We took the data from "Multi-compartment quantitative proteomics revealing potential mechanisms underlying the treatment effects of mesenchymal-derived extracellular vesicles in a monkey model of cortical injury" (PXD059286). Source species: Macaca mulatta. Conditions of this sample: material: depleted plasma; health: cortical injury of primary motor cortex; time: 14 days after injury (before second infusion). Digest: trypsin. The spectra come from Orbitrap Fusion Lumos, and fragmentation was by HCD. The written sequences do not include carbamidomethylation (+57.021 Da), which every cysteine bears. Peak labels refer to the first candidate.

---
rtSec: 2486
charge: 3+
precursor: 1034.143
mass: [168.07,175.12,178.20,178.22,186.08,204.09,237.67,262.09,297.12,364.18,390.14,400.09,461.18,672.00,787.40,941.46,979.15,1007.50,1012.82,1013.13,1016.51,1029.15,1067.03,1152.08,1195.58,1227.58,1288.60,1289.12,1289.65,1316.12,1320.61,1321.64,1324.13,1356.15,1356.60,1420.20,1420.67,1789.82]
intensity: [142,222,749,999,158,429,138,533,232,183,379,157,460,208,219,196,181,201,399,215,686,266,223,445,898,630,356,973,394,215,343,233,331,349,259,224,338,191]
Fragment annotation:
y1 +R 175.12
y14(2+) 787.40
y18(2+) 1016.51
y19(2+) +T 1067.03
y22(2+) +SSM[+15.9949] 1227.58
y23(2+) +W 1320.61
y24(2+) +A 1356.15
b2 +TC 262.09
b3 +Q 390.14
b4 +A 461.18
y18-18(2+) 1007.50
y22-64(2+) 1195.58
precursor-64(3+) 1012.82
First choice: TCQAWSSM[+15.9949]TPHSHSRTPENYPNGGLIR
P(correct): 90%
Also possible: none in contention
Chemical formula: C130H198N42O43S2
Share of listed intensity explained: 40%
Cleavages seen: 8 of 26
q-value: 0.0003
Observed mass: 3099.407 Da